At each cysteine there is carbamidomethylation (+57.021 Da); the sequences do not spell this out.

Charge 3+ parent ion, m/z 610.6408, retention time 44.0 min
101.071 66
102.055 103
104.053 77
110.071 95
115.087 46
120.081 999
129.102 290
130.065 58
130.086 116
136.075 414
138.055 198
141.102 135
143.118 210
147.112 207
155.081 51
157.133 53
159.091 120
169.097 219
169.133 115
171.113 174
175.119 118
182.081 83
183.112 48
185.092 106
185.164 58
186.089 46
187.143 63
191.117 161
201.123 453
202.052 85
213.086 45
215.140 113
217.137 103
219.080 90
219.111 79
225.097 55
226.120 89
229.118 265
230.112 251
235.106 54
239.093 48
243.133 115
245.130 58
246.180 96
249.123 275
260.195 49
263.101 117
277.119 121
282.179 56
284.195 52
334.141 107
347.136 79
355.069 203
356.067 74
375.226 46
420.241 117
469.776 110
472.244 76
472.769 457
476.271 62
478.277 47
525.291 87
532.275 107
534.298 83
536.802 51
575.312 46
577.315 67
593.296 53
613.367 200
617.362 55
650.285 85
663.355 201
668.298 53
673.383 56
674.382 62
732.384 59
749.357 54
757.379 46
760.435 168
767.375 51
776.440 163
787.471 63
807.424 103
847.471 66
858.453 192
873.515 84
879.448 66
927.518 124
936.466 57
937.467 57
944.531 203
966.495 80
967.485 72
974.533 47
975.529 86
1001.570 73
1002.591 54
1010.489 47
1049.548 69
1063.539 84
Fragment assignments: 175.119 (y1 +R), 617.362 (y5), 732.384 (y6 +D), 879.448 (y7 +F), 966.495 (y8 +S), 1063.539 (y9 +P), 532.275 (y9^2), 225.097 (b2 +SH), 668.298 (b6), 767.375 (b7 +V), 650.285 (b6-H2O), 749.357 (b7-H2O), 102.055 (immonium E), 110.071 (immonium H), 120.081 (immonium F)
Best hit: SHLNESVPSFDLDLTR (99%)
Molecular formula: C79H124N22O28
Mass error: +2.7 ppm
Intensity explained: 17%
Cleavages seen: 8 of 15
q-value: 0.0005
Observed mass: 1828.901 Da
Stretches of unproven order: S1-H2, L3-S6, L12-T15

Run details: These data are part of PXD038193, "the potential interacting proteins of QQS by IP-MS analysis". Material from Arabidopsis thaliana was analysed. The proteins underwent trypsin digestion. Fragmentation by HCD; spectra measured on LTQ.